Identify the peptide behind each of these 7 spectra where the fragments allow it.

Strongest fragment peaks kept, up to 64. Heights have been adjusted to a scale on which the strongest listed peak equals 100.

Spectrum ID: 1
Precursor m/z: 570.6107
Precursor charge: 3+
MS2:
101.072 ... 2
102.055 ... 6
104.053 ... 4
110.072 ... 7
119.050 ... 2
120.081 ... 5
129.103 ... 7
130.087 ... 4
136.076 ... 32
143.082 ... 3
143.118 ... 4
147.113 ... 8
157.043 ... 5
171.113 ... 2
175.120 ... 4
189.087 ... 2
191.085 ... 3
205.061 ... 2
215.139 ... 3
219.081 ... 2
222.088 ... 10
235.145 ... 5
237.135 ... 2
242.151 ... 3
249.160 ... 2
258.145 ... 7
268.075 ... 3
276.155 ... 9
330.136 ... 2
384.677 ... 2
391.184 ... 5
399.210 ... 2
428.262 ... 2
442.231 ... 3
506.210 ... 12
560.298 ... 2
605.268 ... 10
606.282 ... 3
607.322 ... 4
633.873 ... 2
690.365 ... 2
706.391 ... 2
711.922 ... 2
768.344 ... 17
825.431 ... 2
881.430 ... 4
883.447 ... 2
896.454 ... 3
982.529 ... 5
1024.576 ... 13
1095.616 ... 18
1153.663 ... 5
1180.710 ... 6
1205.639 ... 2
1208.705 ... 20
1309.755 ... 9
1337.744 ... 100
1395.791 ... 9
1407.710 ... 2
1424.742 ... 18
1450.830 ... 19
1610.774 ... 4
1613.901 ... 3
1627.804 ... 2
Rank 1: C[+71.0371]Q[-17.0265]SNQIVSHFLSHR, probability 20% / C[+71.0371]QSN[-17.0265]QIVSHFLSHR, probability 15%
The site of the modification is ambiguous.
Annotation (first sequence): 175.120 = y1; 399.210 = y3; 883.447 = y7; 442.231 = y7++; 982.529 = y8; 1095.616 = y9; 1424.742 = y12; 768.344 = b13++; 1205.639 = y10-H2O; 1407.710 = y12-NH3; 268.075 = b2-H2O; 101.072 = imm(Q); 110.072 = imm(H); 120.081 = imm(F)

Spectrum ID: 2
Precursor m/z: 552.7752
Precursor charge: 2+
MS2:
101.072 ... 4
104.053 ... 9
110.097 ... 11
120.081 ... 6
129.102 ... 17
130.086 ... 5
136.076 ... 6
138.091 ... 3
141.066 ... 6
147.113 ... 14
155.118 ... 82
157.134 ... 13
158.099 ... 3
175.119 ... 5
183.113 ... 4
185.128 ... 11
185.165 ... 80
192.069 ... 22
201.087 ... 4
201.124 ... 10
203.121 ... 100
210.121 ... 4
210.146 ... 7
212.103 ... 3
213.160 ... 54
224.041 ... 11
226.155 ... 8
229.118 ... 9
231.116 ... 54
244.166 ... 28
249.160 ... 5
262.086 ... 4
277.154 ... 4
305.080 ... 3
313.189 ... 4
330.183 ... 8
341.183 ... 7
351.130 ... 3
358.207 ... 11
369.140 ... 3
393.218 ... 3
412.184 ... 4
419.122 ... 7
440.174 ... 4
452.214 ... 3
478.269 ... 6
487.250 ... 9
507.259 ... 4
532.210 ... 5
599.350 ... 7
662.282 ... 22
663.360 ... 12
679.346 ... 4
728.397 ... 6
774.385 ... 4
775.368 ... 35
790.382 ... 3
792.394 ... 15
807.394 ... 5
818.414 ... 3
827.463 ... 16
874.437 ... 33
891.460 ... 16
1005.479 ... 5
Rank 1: VMVIC[+71.0371]EN[+0.9840]PK, probability 35%
Annotation: 147.113 = y1; 244.166 = y2; 662.282 = y5; 775.368 = y6; 874.437 = y7; 1005.479 = y8; 231.116 = b2; 330.183 = b3; 129.102 = y1-H2O; 130.086 = y1-NH3; 226.155 = y2-H2O; 341.183 = y3-H2O; 203.121 = a2; 419.122 = int. C[+71.0371]EN[+0.9840]; 532.210 = int. IC[+71.0371]EN[+0.9840]; 104.053 = imm(M)

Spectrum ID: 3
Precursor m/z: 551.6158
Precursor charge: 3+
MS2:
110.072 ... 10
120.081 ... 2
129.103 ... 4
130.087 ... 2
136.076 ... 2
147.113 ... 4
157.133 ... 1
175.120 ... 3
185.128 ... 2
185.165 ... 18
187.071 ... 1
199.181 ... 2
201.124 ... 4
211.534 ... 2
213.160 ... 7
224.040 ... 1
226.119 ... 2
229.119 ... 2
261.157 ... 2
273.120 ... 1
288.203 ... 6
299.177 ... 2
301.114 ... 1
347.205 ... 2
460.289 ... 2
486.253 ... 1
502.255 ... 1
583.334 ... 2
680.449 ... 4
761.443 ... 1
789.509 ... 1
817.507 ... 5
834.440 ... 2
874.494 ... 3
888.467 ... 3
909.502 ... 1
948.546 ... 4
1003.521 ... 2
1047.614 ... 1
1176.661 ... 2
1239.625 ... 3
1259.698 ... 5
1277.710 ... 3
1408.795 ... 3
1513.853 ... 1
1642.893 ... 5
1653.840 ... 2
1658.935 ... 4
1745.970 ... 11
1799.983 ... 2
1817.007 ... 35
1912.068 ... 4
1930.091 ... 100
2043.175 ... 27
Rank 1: GENLHVDSGFHITAR, probability 90%
PTMs: none
Formula: C71H109N23O23
Monoisotopic mass: 1651.8067 Da
Error: +11.4 ppm
Intensity explained: 10%
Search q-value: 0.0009
Organism: Bacillus subtilis
Annotation: 175.120 = y1; 347.205 = y3; 460.289 = y4; 299.177 = y5++; 888.467 = y8; 502.255 = y9++; 1239.625 = y11; 187.071 = b2; 301.114 = b3; 273.120 = a3; 110.072 = imm(H); 120.081 = imm(F)

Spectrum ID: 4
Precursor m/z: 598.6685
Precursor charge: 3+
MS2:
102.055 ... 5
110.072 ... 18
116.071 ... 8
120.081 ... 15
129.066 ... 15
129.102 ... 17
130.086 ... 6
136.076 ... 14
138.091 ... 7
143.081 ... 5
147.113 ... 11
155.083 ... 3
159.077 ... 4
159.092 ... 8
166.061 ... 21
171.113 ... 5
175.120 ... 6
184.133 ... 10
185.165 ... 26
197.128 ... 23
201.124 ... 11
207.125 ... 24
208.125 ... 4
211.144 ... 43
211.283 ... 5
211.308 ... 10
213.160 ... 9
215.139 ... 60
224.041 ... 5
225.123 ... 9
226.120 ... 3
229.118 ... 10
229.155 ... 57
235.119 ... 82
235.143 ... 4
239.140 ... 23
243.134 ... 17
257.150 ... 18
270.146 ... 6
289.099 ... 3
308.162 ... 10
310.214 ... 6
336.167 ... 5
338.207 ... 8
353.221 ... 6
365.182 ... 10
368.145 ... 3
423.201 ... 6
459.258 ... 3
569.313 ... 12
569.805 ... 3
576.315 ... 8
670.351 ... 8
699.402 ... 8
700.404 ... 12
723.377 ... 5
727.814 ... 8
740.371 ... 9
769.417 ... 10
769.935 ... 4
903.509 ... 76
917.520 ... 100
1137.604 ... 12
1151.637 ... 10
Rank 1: unidentified

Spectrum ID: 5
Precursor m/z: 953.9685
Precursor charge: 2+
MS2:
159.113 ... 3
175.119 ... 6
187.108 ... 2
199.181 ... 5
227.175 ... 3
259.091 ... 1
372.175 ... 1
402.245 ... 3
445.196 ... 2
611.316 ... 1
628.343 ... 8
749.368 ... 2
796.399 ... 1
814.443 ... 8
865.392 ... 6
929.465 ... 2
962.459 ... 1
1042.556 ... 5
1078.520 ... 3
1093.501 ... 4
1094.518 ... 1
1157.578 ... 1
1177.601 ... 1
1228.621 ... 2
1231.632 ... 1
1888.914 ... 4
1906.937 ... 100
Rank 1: SVEELVADLDSVPENIR and a sodium ion in place of a proton (+21.982 Da), position not fixed by the fragments, probability 90%
Organism: Bacillus subtilis
Annotation: 175.119 = y1; 402.245 = y3; 628.343 = y5; 814.443 = y7; 929.465 = y8; 1042.556 = y9; 1157.578 = y10; 1228.621 = y11; 796.399 = y14++; 187.108 = b2; 865.392 = b8; 1093.501 = b10; 611.316 = y5-NH3; 159.113 = a2; 1906.937 = p

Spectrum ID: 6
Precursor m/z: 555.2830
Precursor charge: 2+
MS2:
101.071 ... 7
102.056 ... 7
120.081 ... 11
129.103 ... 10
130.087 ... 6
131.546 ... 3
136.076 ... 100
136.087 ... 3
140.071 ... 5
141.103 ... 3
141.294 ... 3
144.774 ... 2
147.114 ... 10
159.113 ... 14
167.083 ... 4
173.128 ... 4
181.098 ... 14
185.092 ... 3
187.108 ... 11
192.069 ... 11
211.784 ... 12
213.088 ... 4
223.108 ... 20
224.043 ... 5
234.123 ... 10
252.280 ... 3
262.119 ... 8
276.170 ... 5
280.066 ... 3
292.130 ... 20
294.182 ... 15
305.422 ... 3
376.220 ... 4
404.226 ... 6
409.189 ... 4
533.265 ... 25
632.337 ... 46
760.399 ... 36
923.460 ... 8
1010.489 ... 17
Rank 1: VSYQVE(me)NTR, probability 55% / VSYQVENTR(me), probability 30%
The site of the modification is ambiguous.
Organism: Bacillus subtilis
Annotation (first sequence): 276.170 = y2; 533.265 = y4; 632.337 = y5; 760.399 = y6; 923.460 = y7; 1010.489 = y8; 187.108 = b2; 159.113 = a2; 292.130 = int. YQ; 101.071 = imm(Q); 136.076 = imm(Y)

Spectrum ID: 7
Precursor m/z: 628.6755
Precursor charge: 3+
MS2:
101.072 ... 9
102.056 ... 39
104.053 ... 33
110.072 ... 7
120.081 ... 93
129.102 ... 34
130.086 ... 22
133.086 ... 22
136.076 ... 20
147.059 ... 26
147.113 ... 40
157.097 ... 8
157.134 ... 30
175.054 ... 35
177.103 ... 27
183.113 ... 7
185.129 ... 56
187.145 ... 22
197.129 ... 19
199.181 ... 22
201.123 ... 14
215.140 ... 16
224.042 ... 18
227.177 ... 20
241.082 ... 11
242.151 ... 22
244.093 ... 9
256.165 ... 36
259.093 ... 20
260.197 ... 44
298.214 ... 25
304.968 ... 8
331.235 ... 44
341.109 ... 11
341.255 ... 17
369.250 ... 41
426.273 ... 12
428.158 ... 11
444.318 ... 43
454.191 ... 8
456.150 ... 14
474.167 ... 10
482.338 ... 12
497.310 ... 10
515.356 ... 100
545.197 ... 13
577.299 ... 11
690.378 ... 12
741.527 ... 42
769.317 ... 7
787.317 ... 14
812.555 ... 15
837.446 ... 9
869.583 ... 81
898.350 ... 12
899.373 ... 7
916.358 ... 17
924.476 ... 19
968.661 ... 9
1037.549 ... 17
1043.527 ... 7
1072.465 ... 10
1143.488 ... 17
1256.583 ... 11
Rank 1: GFDGD(-h2o)ALEEVGAIIALALK, probability 45% / GFD(-h2o)GDALEEVGAIIALALK, probability 45%
The site of the modification is ambiguous.
Organism: Bacillus subtilis
Annotation (first sequence): 147.113 = y1; 260.197 = y2; 331.235 = y3; 444.318 = y4; 515.356 = y5; 741.527 = y7; 812.555 = y8; 869.583 = y9; 968.661 = y10; 474.167 = b5; 545.197 = b6; 787.317 = b8; 916.358 = b9; 1072.465 = b11; 1143.488 = b12; 1256.583 = b13; 129.102 = y1-H2O; 130.086 = y1-NH3; 456.150 = b5-H2O; 769.317 = b8-H2O; 898.350 = b9-H2O; 177.103 = a2; 157.097 = int. VG; 157.134 = int. AL-CO; 185.129 = int. AL; 199.181 = int. II-CO; 227.177 = int. II; 241.082 = int. EE-H2O; 242.151 = int. GAI; 256.165 = int. ALA; 259.093 = int. EE; 298.214 = int. AII; 341.109 = int. DGD(-h2o)A; 369.250 = int. AIIA; 102.056 = imm(E); 120.081 = imm(F)

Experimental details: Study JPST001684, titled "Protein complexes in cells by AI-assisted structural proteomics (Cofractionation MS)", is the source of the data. Derived from Bacillus subtilis subsp. subtilis str. 168. Enzymatic digestion was performed using trypsin. The measurements were made on Q Exactive.